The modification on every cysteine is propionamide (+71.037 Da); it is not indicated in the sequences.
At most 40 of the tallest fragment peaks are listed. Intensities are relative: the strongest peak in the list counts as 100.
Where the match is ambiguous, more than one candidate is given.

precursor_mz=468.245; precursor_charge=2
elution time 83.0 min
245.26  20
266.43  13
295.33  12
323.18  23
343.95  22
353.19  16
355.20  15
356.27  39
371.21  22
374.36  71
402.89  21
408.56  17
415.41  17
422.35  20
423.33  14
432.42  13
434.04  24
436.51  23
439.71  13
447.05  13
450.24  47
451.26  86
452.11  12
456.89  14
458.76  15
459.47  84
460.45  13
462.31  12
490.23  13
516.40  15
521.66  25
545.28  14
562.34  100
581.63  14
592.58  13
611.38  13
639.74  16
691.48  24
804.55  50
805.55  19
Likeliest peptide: ASGQAFELI (0.99)
Calculated mass: 934.4760 Da | Matched intensity: 40% | Bond coverage: 5 of 8 | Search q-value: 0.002 | Precursor neutral mass: 934.475 Da | Specificity: one end was not made by the enzyme
Fragment ions: 245.26 y2, 374.36 y3, 415.41 b5, 459.47 precursor-H2O(2+), 545.28 b6-NH3, 562.34 b6, 592.58 y5, 691.48 b7, 804.55 b8, 805.55 b8+i

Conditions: Taxon: Homo sapiens. The study maps translation in the developing human brain by ribosome profiling and verifies newly predicted microproteins by proteomics. Size-selected, low-molecular-weight proteins from prenatal and adult cortex and from stem cell-derived neurons were analysed by label-free LC-MS/MS. Enzymatic digestion was performed using trypsin. MS/MS on LTQ Orbitrap Velos, fragmentation by CID. Low-resolution MS/MS; allow 0.5 m/z on fragment masses.